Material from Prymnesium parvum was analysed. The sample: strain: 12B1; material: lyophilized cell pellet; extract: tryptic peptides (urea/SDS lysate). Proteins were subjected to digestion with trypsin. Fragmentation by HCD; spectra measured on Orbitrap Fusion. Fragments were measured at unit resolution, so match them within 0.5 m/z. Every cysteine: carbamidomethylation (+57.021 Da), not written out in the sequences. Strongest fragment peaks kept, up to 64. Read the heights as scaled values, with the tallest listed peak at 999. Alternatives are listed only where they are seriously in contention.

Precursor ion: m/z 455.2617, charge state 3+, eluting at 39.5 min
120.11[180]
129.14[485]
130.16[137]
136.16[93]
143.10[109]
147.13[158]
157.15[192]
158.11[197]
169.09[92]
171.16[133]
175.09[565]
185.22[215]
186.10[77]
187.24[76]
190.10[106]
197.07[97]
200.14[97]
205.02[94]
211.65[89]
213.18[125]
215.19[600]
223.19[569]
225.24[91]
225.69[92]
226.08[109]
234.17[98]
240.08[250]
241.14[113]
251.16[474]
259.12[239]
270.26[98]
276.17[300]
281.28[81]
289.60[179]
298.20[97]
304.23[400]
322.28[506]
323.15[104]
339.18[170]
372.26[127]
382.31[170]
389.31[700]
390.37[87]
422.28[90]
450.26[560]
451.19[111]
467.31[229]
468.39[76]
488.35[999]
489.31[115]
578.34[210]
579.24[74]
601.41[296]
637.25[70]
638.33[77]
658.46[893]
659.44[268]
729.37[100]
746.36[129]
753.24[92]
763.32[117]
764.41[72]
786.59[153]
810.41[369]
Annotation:
| m/z | ion |
|---|---|
| 175.09 | y1 +R |
| 276.17 | y2 +T |
| 389.31 | y3 +I |
| 488.35 | y4 +V |
| 601.41 | y5 +L |
| 658.46 | y6 +G |
| 786.59 | y7 +Q |
| 251.16 | b2 +HI |
| 322.28 | b3 +A |
| 450.26 | b4 +Q |
| 225.69 | b4^2 |
| 578.34 | b5 +Q |
| 763.32 | b7 +QG |
| 382.31 | b7^2 |
| 157.15 | y1-H2O |
| 158.11 | y1-NH3 |
| 259.12 | y2-NH3 |
| 372.26 | y3-NH3 |
| 304.23 | b3-H2O |
| 223.19 | a2 |
| 422.28 | a4 |
| 390.37 | y3 isotope |
| 451.19 | b4 isotope |
| 489.31 | y4 isotope |
| 579.24 | b5 isotope |
| 659.44 | y6 isotope |
| 764.41 | b7 isotope |
Ranked matches:
- HIAQQQGLVITR - confident
Theoretical neutral mass: 1362.7732 Da
Intensity explained: 61%
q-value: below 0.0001
Organism: Prymnesium parvum
Measured neutral mass: 1362.763 Da
Order not fixed by the main ion series: H1-I2